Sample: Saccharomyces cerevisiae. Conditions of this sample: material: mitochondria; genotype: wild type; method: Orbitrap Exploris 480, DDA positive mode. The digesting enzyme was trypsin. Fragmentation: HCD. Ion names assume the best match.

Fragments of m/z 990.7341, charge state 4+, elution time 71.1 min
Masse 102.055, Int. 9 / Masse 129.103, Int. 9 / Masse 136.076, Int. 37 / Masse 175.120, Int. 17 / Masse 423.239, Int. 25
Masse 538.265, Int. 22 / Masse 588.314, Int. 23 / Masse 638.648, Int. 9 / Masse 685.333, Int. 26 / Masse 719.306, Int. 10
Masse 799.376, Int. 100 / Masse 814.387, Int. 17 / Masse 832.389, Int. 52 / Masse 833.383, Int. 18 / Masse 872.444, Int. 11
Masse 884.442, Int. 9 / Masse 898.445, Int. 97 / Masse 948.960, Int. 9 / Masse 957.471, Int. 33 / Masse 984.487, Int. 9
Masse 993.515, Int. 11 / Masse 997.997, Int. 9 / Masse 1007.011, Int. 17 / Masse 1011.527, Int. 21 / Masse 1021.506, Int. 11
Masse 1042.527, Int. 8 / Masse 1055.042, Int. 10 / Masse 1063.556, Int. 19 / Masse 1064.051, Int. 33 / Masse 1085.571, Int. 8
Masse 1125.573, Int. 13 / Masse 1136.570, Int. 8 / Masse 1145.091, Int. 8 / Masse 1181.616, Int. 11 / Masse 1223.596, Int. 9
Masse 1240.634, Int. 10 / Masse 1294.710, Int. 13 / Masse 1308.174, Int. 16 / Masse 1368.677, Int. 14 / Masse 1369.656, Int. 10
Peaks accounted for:
175.120  y1 +R
423.239  y3 +TF
538.265  y4 +D
685.333  y5 +F
799.376  y6 +N
898.445  y7 +V
1011.527  y8 +L
1125.573  y9 +N
719.306  b6
832.389  b7 +L
1042.527  b9 +PL
957.471  b17 2+
638.648  b17 3+
1007.011  b18 2+ +V
1063.556  b19 2+ +I
1145.091  b20 2+ +Y
1021.506  b27 3+
993.515  y8-H2O
814.387  b7-H2O
948.960  b17-NH3 2+
997.997  b18-H2O 2+
1055.042  b19-NH3 2+
1136.570  b20-NH3 2+
1223.596  b22-NH3 2+
102.055  a1
136.076  immonium Y
1064.051  b19 2+ 13C
ID: ESMENKLPLSLADKENNVIYSSEENNLVNFDTFR
Assignment confidence: 0.90
Modified residues: none | Theoretical neutral mass: 3958.8895 Da | Precursor error: +4.5 ppm | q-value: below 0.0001 | Source protein: Glycerol-3-phosphate dehydrogenase, mitochondrial (GUT2, P32191) | Protein positions: 540-573 | Organism: Saccharomyces cerevisiae | Order not fixed by the main ion series: E1-K6, P8-L9, S10-N17, S21-N25, T32-F33